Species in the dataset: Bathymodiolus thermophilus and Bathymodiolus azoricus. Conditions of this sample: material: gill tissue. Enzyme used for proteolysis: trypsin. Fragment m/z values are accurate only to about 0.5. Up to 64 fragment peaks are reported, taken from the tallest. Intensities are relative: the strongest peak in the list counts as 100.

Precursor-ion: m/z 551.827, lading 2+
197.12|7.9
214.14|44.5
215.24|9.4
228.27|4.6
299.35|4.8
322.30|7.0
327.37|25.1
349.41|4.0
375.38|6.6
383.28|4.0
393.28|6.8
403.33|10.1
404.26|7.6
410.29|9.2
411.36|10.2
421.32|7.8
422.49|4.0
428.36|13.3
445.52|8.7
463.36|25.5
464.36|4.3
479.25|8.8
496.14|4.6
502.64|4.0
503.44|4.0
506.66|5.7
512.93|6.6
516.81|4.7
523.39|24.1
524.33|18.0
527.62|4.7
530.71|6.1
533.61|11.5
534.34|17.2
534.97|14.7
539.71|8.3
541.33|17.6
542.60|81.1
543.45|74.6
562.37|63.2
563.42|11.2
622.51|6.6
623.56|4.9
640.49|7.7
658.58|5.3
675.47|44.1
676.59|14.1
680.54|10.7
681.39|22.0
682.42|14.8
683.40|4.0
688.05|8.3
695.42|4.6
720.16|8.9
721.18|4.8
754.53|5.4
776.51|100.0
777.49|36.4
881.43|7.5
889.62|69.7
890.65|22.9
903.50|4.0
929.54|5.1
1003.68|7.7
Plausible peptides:
- VNITIVNTTK - confident
Modified residues: none
Intensity explained: 65%
Backbone bonds with an ion: 7 of 9
Precursor neutral mass: 1101.639 Da
Stretches of unproven order: T8-K10
Marked peaks:
  197.12 b2-NH3
  214.14 b2
  299.35 a3
  327.37 b3
  349.41 y3
  410.29 b4-H2O
  411.36 b4-NH3
  428.36 b4
  445.52 y8^2
  463.36 y4
  464.36 y4 M+1
  523.39 b5-H2O
  541.33 b5
  542.60 prec-H2O^2
  562.37 y5
  563.42 y5 M+1
  622.51 b6-H2O
  640.49 b6
  675.47 y6
  676.59 y6 M+1
  754.53 b7
  776.51 y7
  777.49 y7 M+1
  889.62 y8
  890.65 y8 M+1
  1003.68 y9